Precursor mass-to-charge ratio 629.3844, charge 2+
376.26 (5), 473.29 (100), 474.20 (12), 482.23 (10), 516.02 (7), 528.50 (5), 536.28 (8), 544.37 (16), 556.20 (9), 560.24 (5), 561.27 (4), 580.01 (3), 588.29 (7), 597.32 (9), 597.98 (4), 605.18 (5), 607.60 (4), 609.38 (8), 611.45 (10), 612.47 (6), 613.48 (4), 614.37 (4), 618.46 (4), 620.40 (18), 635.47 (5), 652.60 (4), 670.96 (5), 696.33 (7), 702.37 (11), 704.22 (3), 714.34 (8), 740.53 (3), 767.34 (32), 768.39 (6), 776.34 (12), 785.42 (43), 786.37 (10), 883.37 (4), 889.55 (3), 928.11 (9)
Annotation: 376.26 (y1), 473.29 (y2), 544.37 (y3), 702.37 (y5), 556.20 (b5), 714.34 (b7), 785.42 (b8), 609.38 (b6-H2O), 696.33 (b7-H2O), 767.34 (b8-H2O), 620.40 (precursor-H2O^2+), 474.20 (y2 iso1), 768.39 (b8-H2O iso1), 786.37 (b8 iso1)
Match: LTEIVASAPK[TMT6plex]
How sure: 70%
Lower-ranked matches: none of these (prob. 30%)
Observed mass: 1256.754 Da

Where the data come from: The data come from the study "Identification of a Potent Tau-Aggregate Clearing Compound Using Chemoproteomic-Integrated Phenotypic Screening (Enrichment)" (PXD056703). Sampled organism(s): Homo sapiens. Sample conditions: strain: SH-SY5Y; material: cell lysate; extract: streptavidin enrichment of probe-labelled proteins. Cleavage enzyme: trypsin. These are CID spectra acquired on Orbitrap Fusion Lumos. MS2 resolution: low (0.5 m/z tolerance).